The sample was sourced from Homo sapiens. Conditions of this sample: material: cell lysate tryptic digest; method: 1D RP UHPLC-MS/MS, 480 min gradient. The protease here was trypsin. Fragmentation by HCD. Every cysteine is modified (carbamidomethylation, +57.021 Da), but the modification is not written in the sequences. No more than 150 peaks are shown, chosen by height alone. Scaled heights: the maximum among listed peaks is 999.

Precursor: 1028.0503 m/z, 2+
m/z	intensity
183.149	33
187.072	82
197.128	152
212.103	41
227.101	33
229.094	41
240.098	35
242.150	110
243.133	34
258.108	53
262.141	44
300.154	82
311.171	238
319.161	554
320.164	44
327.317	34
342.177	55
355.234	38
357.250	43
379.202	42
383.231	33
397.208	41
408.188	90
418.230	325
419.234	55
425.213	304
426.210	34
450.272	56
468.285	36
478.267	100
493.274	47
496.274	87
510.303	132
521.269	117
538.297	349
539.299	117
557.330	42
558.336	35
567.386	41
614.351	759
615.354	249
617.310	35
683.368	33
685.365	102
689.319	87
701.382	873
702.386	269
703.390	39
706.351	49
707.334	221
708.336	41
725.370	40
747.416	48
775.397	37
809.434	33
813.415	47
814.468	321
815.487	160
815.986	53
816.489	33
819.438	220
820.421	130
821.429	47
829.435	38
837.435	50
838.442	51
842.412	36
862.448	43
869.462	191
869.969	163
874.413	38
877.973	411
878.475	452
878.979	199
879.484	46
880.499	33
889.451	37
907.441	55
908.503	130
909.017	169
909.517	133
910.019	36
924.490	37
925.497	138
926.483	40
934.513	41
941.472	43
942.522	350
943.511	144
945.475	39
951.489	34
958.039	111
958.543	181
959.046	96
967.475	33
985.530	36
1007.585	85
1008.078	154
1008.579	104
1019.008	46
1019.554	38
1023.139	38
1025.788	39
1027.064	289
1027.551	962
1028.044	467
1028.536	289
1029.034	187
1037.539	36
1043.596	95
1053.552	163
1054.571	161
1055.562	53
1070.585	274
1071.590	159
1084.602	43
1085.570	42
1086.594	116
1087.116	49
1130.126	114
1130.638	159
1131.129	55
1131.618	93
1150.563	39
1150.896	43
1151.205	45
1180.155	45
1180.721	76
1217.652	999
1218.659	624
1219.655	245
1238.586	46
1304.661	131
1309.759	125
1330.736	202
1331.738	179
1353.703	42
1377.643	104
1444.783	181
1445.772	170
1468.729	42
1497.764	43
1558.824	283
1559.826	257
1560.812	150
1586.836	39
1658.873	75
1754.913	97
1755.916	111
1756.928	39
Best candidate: EGLPVNNIFQQISPVVGDK at M+1 (fairly confident)
Formula: C92H148N24O29
Bonds covered: 15 of 18
Organism: Homo sapiens
Neutral mass: 2054.086 Da (M+1 peak)
Order not shown by the fragments: E1-G2, P14-V15, D18-K19
Fragment matches: 187.072 -> b2; 197.128 -> int(PV); 229.094 -> int(NN); 242.150 -> int(QI); 262.141 -> y2; 300.154 -> b3; 311.171 -> int(PVN); 319.161 -> y3; 320.164 -> y3 iso1; 342.177 -> int(NNI); 379.202 -> b4-18; 383.231 -> int(SPVV); 397.208 -> b4; 418.230 -> y4; 419.234 -> y4 iso1; 425.213 -> int(PVNN); 478.267 -> b5-18; 496.274 -> b5; 538.297 -> int(PVNNI); 539.299 -> int(PVNNI) iso1; 614.351 -> y6; 615.354 -> y6 iso1; 683.368 -> y7-18; 685.365 -> int(PVNNIF); 701.382 -> y7; 702.386 -> y7 iso1; 703.390 -> y7 iso2; 706.351 -> b7-18; 707.334 -> b7-17; 708.336 -> b7-17 iso1; 814.468 -> y8; 819.438 -> b8-18; 820.421 -> b8-17; 821.429 -> b8-17 iso1; 837.435 -> b8; 838.442 -> b8 iso1; 869.462 -> y16-17^2; 869.969 -> y16-17^2 iso1; 877.973 -> y16^2; 878.475 -> y16^2 iso1; 878.979 -> y16^2 iso2; 879.484 -> y16^2 iso3; 925.497 -> y9-17; 934.513 -> y17^2; 942.522 -> y9; 967.475 -> b9-17; 1027.551 -> precursor^2; 1028.044 -> precursor^2 iso1; 1053.552 -> y10-17; 1070.585 -> y10; 1071.590 -> y10 iso1; 1217.652 -> y11; 1218.659 -> y11 iso1; 1219.655 -> y11 iso2; 1330.736 -> y12; 1331.738 -> y12 iso1; 1353.703 -> b12; 1444.783 -> y13; 1558.824 -> y14; 1559.826 -> y14 iso1